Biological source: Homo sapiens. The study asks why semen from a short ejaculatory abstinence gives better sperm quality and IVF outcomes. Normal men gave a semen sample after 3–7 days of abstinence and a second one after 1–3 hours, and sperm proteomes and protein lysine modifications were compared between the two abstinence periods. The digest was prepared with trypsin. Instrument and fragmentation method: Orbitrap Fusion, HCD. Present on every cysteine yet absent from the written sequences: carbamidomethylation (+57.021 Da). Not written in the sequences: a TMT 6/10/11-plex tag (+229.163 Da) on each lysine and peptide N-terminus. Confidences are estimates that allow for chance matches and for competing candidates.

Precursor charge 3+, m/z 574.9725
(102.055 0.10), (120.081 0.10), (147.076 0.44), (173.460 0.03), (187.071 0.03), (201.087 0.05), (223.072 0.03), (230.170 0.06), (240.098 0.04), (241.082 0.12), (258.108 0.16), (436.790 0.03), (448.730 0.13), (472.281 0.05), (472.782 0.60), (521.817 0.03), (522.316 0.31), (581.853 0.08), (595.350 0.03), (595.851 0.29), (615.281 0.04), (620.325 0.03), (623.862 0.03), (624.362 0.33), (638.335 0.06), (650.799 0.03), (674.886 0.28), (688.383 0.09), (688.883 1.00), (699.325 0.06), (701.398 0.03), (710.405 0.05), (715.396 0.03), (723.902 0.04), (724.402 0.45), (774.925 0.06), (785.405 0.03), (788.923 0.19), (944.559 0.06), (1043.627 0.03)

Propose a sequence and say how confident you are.
KQNDVFGEAEQ
Posterior probability: 99%

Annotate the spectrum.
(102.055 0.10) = imm. E, (120.081 0.10) = imm. F, (147.076 0.44) = y1, (173.460 0.03) = ?, (187.071 0.03) = internal-GE, (201.087 0.05) = internal-EA, (223.072 0.03) = ?, (230.170 0.06) = cleaved tag, (240.098 0.04) = ?, (241.082 0.12) = ?, (258.108 0.16) = y2-18, (436.790 0.03) = ?, (448.730 0.13) = ?, (472.281 0.05) = ?, (472.782 0.60) = b4(2+), (521.817 0.03) = ?, (522.316 0.31) = b5(2+), (581.853 0.08) = ?, (595.350 0.03) = ?, (595.851 0.29) = b6(2+), (615.281 0.04) = ?, (620.325 0.03) = ?, (623.862 0.03) = ?, (624.362 0.33) = b7(2+), (638.335 0.06) = ?, (650.799 0.03) = ?, (674.886 0.28) = ?, (688.383 0.09) = ?, (688.883 1.00) = b8(2+), (699.325 0.06) = ?, (701.398 0.03) = ?, (710.405 0.05) = ?, (715.396 0.03) = b9-18(2+), (723.902 0.04) = ?, (724.402 0.45) = b9(2+), (774.925 0.06) = ?, (785.405 0.03) = ?, (788.923 0.19) = b10(2+), (944.559 0.06) = b4, (1043.627 0.03) = b5

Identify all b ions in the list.
b4, b5, b6, b7, b8, b9 and b10.

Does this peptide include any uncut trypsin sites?
missed=1; after K1.